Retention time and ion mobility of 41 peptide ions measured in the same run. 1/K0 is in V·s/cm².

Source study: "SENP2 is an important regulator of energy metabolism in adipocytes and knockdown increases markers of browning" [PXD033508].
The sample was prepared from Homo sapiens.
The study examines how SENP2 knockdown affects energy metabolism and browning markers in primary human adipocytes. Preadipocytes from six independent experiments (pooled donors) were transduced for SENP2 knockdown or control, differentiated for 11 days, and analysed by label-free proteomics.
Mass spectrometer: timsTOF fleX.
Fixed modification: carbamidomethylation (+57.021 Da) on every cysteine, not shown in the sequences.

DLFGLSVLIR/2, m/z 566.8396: 79.3 min, 1/K0 0.896
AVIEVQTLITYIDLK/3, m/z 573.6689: 79.5 min, 1/K0 0.854
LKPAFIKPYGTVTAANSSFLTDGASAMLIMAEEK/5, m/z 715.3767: 74.9 min, 1/K0 0.941
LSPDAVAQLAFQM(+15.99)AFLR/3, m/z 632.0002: 79.5 min, 1/K0 0.869
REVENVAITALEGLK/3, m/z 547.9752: 49.0 min, 1/K0 0.828
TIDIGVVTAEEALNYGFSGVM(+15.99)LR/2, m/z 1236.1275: 79.7 min, 1/K0 1.414
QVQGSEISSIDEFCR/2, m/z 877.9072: 34.8 min, 1/K0 1.042
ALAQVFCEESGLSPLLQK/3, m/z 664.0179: 60.5 min, 1/K0 0.898
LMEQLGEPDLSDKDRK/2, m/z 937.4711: 18.8 min, 1/K0 1.112
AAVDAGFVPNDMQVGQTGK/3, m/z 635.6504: 34.6 min, 1/K0 0.871
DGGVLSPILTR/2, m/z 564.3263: 41.2 min, 1/K0 0.857
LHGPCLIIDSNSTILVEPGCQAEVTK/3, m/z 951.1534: 48.3 min, 1/K0 1.028
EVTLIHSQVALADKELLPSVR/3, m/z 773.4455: 45.9 min, 1/K0 0.987
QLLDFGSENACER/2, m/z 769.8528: 34.0 min, 1/K0 1.028
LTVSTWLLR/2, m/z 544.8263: 55.0 min, 1/K0 0.840
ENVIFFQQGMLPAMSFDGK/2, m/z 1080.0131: 75.7 min, 1/K0 1.177
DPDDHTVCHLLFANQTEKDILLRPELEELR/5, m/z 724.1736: 58.6 min, 1/K0 0.951
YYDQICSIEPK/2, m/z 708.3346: 27.1 min, 1/K0 0.979
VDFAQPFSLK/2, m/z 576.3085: 47.1 min, 1/K0 0.881
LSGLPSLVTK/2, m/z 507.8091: 35.6 min, 1/K0 0.823
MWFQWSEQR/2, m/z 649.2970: 52.1 min, 1/K0 0.913
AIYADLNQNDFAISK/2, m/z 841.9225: 41.7 min, 1/K0 1.037
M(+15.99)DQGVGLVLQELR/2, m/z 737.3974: 55.3 min, 1/K0 0.983
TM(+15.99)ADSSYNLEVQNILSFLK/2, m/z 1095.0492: 80.0 min, 1/K0 1.221
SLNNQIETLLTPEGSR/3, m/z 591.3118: 54.0 min, 1/K0 0.844
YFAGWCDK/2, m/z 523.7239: 26.8 min, 1/K0 0.825
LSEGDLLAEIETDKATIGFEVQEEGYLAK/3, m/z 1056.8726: 78.8 min, 1/K0 1.052
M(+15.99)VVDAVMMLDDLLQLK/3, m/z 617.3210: 80.9 min, 1/K0 0.906
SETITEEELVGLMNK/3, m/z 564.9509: 56.4 min, 1/K0 0.821
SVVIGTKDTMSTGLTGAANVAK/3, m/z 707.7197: 27.9 min, 1/K0 1.006
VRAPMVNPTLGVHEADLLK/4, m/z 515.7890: 37.0 min, 1/K0 0.864
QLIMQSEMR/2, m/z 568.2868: 21.9 min, 1/K0 0.882
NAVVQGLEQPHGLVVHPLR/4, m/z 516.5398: 32.5 min, 1/K0 0.849
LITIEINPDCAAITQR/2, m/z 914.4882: 48.2 min, 1/K0 1.099
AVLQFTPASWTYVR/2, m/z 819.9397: 60.3 min, 1/K0 1.036
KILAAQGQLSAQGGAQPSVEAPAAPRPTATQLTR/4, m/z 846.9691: 25.3 min, 1/K0 1.015
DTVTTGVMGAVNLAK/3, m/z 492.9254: 41.9 min, 1/K0 0.800
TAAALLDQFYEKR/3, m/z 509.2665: 44.6 min, 1/K0 0.767
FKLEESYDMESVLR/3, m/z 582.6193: 46.1 min, 1/K0 0.829
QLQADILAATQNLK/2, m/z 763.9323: 49.1 min, 1/K0 1.090
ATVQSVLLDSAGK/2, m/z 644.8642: 34.9 min, 1/K0 0.931